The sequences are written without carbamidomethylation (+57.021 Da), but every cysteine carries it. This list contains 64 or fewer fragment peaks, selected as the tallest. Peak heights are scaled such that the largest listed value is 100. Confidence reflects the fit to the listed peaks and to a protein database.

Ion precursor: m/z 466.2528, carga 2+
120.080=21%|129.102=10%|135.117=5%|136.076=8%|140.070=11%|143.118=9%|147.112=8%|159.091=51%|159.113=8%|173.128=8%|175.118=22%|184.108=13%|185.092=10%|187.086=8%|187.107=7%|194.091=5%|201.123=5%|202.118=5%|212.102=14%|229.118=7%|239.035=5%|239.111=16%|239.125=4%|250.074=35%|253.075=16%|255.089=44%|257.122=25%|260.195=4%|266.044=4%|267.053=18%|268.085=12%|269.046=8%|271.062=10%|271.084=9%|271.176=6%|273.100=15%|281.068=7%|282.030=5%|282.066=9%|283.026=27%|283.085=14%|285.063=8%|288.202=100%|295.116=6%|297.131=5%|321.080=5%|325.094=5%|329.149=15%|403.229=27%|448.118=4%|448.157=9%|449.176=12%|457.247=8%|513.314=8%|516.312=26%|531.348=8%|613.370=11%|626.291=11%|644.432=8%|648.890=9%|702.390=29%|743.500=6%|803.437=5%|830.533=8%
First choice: QTWLDLR, confident
PTMs: none
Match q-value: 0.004
Neutral mass: 930.491 Da
Peptide ends: one end was not made by the enzyme
Peak identities: 159.09: imm W | 175.12: y1 | 202.12: a2 | 212.10: b2-H2O | 271.18: y2-NH3 | 288.20: y2 | 403.23: y3 | 457.25: parent-H2O^2 | 516.31: y4 | 626.29: b5-H2O | 702.39: y5 | 803.44: y6

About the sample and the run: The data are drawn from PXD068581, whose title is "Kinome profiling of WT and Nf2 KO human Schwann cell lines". The sample was taken from Homo sapiens. The sample: strain: hTERT ipn02.3 2lambda Schwann cell line; material: cultured Schwann cells; genotype: NF2 knockout; clone: NF2 knockout clone 3; medium: DMEM with 10% fetal bovine serum; extract: multiplexed kinase inhibitor bead (MIB) enrichment. Proteins were subjected to digestion with trypsin. Spectra were acquired by HCD fragmentation; the instrument was Q Exactive HF.